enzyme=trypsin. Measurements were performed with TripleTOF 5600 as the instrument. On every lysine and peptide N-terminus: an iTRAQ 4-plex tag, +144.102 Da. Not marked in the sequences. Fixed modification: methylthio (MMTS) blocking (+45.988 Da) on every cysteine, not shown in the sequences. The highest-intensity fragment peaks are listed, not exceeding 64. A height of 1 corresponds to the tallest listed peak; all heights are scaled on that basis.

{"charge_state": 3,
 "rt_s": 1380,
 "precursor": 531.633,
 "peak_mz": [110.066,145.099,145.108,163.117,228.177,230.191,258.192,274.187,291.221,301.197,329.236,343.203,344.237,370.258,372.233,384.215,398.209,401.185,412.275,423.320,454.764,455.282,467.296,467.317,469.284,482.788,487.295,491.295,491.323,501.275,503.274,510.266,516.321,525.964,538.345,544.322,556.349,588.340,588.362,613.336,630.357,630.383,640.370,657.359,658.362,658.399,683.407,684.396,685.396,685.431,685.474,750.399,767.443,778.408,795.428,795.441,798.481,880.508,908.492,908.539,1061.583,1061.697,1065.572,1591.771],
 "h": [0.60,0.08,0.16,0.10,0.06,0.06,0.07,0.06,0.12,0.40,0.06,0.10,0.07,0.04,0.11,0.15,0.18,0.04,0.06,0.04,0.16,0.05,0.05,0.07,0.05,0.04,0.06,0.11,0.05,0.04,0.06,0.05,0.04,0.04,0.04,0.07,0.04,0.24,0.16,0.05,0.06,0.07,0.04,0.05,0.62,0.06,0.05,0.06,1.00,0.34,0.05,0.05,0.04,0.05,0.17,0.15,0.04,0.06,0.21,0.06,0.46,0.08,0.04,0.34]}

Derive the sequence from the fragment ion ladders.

Converting the precursor at m/z 531.633 (3+) to neutral mass gives 1591.877 Da.

y-ion series, C-terminus onward, starting at 19.018 (water plus a proton):
y(n) 491.295: +472.277 = a gap (residues unknown)
y(n) 588.340: +97.045 = P
y(n) 685.396: +97.056 = P
y(n) 798.481: +113.085 = L/I
From the final y ion to the full peptide (MH+): 794.40 = a gap (residues unknown)

In the b series, reading runs from the N-terminus and begins at a proton (1.007):
b1 258.192: +257.185 = L/I with the terminal +144.10
b2 329.236: +71.044 = A
b4 487.295: +158.059 = perhaps A + S, or G + T (order unknown)
b5 544.322: +57.027 = G
b6 658.362: +114.040 = N
b7 795.428: +137.066 = H

The steps fix LA[gap 158.059]GNHLPP[gap 472.277], where a mass stands for residues that they leave open. L stands for leucine or isoleucine, which have the same mass.

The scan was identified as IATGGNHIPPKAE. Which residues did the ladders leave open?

TG weighs 158.069, for the gap of 158.059.
K(itraq4)AE weighs 472.277, for the gap of 472.277.
Whole peptide: calculated 1591.893 Da, measured 1591.877.

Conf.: almost certain, 99%
Ion assignments: whole tag 145.108 | b1 258.192 | b2 329.236 | y5^2+ 343.203 | int. PK 370.258 | b7^2+ 398.209 | b3-H2O 412.275 | b8^2+ 454.764 | b4-H2O 469.284 | b4 487.295 | y3 491.295 | b9^2+ 503.274 | a5 516.321 | precursor-NH3^3+ 525.964 | int. PPKA 538.345 | b5 544.322 | y4 588.340 | b6 658.362 | y5 685.396 | b7-NH3 778.408 | b7 795.428 | y6 798.481 | a8 880.508 | b8 908.492